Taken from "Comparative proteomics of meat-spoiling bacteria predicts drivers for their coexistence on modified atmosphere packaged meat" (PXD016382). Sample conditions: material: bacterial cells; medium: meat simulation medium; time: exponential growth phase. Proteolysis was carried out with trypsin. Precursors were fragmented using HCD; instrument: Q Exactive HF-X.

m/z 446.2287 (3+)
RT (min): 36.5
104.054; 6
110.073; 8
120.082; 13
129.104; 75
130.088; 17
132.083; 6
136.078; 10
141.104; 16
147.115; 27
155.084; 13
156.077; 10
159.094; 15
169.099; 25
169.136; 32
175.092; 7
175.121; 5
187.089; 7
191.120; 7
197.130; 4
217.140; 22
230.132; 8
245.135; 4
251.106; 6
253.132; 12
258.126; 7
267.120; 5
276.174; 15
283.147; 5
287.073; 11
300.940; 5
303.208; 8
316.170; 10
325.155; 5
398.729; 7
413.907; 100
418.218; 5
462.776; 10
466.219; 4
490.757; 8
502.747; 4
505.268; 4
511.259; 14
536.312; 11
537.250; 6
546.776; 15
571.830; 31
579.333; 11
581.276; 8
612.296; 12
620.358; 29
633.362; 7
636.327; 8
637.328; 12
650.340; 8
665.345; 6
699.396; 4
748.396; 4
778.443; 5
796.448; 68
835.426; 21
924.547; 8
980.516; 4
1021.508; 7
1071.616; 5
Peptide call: IMAWSDKSDGVK
Chance of being right: 99%
Modified residues: none | Molecular formula: C58H93N15O19S | Theoretical neutral mass: 1335.6493 Da | Precursor error: +11.2 ppm | Explained intensity: 32% | Bond coverage: 9 of 11 | Residues the ladder does not order: S8-D9, G10-V11
Fragment annotation: 129.104 y1-H2O; 147.115 y1; 217.140 a2; 835.426 y8; 130.088 y1-NH3; 546.776 y10++; 159.094 Imm-W; 511.259 y9++; 612.296 y11++; 316.170 b3; 303.208 y3; 1021.508 y9; 633.362 y6; 104.054 Imm-M; 537.250 b10-H2O++; 418.218 y8++; 748.396 y7; 505.268 y5; 245.135 b2; 502.747 y9-NH3++